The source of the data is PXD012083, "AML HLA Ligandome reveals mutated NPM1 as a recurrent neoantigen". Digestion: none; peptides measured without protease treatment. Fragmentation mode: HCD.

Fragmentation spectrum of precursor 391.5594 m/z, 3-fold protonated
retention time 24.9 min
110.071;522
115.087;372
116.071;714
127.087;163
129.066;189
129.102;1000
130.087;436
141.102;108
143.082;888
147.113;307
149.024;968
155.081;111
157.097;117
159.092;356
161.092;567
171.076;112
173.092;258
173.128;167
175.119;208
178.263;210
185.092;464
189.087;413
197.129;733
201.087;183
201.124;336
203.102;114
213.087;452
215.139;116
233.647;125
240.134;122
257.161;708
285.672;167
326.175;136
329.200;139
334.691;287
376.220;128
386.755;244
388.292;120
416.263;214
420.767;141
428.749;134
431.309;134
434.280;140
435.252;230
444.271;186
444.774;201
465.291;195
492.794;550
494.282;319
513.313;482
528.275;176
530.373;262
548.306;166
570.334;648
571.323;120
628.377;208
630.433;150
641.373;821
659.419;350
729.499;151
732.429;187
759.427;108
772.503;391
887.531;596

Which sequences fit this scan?
STPDLEVRKK (99%)

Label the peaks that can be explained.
{"129.102": "y1-H2O", "887.531": "y7", "161.092": "a2", "492.794": "y8^2+", "513.313": "internal EVRK", "130.087": "y1-NH3", "189.087": "b2", "772.503": "y6", "659.419": "y5", "147.113": "y1", "530.373": "y4", "386.755": "y6^2+", "444.774": "y7^2+ isotope", "444.271": "y7^2+", "431.309": "y3", "171.076": "b2-H2O"}

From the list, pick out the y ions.
y1, y3, y4, y5, y6, y7 and y8.